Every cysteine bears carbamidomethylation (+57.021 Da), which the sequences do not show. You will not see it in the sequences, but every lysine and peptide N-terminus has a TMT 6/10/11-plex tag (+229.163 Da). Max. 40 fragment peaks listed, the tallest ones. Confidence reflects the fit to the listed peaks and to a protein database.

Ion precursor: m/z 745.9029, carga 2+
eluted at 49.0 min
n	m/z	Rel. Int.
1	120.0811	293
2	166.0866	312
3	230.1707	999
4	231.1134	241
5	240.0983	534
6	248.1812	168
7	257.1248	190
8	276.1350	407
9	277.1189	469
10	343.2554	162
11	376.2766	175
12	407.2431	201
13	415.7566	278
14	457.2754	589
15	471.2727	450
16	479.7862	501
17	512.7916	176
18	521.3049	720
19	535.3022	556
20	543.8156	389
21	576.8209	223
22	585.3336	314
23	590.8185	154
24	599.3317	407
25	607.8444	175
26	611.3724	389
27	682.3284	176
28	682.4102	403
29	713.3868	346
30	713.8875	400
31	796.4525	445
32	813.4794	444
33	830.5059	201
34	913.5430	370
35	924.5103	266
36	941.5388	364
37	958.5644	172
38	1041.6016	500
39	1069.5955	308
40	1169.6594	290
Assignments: 120.0811: immonium F, 166.0866: y1, 230.1707: whole tag, 276.1350: y2-18, 277.1189: y2-17, 343.2554: b1, 407.2431: b5^2, 471.2727: b6^2, 535.3022: b7^2, 590.8185: b8-17^2, 599.3317: b8^2, 611.3724: b3-17, 682.4102: b4-17, 796.4525: b5-17, 813.4794: b5, 913.5430: a6, 924.5103: b6-17, 941.5388: b6, 1041.6016: a7, 1069.5955: b7
Best candidate: LREANQQQQF (0.99)
Modifications: only the fixed ones
Elemental formula: C61[13C]4H104N19[15N]O20
Error: +4.8 ppm
Explained intensity: 56%
Bond coverage: 6 of 9
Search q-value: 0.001
From protein: Spectrin alpha chain, non-erythrocytic 1 (Sptan1, P16546)
Location: 674-683
Protein's organism: Mus musculus
Termini: one end was not made by the enzyme

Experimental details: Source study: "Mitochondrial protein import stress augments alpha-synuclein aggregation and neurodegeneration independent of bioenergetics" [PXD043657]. The sample is from Mus musculus. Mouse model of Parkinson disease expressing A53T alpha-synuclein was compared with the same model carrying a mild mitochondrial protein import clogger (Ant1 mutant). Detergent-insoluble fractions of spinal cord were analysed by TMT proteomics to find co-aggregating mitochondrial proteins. The peptides result from digestion with trypsin. Spectra were acquired on Orbitrap Fusion Lumos.